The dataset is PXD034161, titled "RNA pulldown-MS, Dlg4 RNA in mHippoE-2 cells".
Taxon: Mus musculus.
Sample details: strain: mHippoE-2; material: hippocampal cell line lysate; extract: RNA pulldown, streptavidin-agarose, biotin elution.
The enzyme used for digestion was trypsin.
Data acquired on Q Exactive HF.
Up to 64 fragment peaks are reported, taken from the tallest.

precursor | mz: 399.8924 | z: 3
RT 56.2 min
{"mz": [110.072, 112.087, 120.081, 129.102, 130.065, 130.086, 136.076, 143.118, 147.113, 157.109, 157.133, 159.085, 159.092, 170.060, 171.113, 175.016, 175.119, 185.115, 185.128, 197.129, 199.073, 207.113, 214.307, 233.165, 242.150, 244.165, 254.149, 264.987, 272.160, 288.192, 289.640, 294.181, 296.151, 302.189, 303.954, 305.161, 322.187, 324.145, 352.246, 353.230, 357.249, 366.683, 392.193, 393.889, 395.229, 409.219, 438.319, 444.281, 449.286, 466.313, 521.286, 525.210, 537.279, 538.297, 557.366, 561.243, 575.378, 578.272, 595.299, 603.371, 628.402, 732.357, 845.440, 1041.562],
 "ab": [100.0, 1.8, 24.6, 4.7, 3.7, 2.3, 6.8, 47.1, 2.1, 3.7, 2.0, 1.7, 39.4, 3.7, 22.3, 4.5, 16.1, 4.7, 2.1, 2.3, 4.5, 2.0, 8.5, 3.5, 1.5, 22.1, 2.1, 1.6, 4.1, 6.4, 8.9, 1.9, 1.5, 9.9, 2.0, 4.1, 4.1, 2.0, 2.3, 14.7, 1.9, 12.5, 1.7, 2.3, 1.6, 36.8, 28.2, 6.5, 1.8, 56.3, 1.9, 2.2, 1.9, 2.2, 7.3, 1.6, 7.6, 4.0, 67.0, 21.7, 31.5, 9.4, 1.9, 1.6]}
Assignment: RPVLHWSFR (0.99)
Chemical formula: C57H84N18O11; Monoisotopic mass: 1196.6567 Da; Intensity explained: 68%; Cleavages seen: 7 of 8; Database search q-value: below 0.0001; Taxon: Mus musculus; Precursor neutral mass: 1196.655 Da
Interpreted peaks: [(175.12, "y1"), (322.19, "y2"), (409.22, "y3"), (595.30, "y4"), (732.36, "y5"), (366.68, "y5++"), (845.44, "y6"), (1041.56, "y8"), (521.29, "y8++"), (353.23, "b3"), (466.31, "b4"), (603.37, "b5"), (302.19, "b5++"), (395.23, "b6++"), (157.11, "y1-H2O"), (305.16, "y2-NH3"), (392.19, "y3-NH3"), (578.27, "y4-NH3"), (289.64, "y4-NH3++"), (449.29, "b4-NH3"), (438.32, "a4"), (575.38, "a5"), (393.89, "precursor-H2O+++"), (197.13, "int(PV)"), (296.15, "int(HW-CO)"), (324.15, "int(HW)"), (110.07, "immonium H"), (112.09, "immonium R-NH3"), (120.08, "immonium F"), (159.09, "immonium W")]